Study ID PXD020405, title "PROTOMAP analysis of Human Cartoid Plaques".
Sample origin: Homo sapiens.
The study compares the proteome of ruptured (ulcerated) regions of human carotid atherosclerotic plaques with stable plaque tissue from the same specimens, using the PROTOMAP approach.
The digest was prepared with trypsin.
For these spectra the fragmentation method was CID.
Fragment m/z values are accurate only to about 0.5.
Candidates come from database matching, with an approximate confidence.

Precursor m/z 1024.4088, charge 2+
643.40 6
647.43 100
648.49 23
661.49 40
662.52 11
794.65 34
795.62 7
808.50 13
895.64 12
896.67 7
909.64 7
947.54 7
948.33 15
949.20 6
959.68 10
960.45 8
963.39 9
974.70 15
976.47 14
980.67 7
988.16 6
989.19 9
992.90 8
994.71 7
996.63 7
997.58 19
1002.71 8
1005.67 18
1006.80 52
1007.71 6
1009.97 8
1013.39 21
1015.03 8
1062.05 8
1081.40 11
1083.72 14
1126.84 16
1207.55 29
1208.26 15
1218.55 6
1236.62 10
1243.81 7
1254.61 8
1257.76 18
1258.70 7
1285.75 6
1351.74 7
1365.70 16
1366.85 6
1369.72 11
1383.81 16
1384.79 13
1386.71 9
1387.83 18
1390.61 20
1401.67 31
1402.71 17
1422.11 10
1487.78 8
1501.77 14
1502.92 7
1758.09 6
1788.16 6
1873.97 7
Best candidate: TC[Carbamidomethyl]ADVDEC[Propionamide]STTFPC[Carbamidomethyl]SQR
Certainty: probable
Formula: C80H126N24O33S3
Error: -2.5 ppm
Bonds covered: 9 of 16
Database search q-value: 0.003
Protein: Prolow-density lipoprotein receptor-related protein 1 (LRP1, Q07954)
Location: 2979-2995
Taxon: Homo sapiens
Observed mass: 2046.803 Da
Residues whose order the peaks leave open: T1-V5, P13-Q16
Assignments: y5 at 647.43; y6 at 794.65; b12 at 1401.67; y5 13C at 648.49; y10 at 1257.76; b12 13C at 1402.71; y9 at 1083.72; y12 at 1501.77; y7 at 895.64; y11-NH3 at 1369.72; b11-H2O at 1236.62; y11 at 1386.71; b11 at 1254.61; y8 at 996.63; b8-H2O at 947.54; y6 13C at 795.62; y7 13C at 896.67; y10 13C at 1258.70; b16 at 1873.97; y12 13C at 1502.92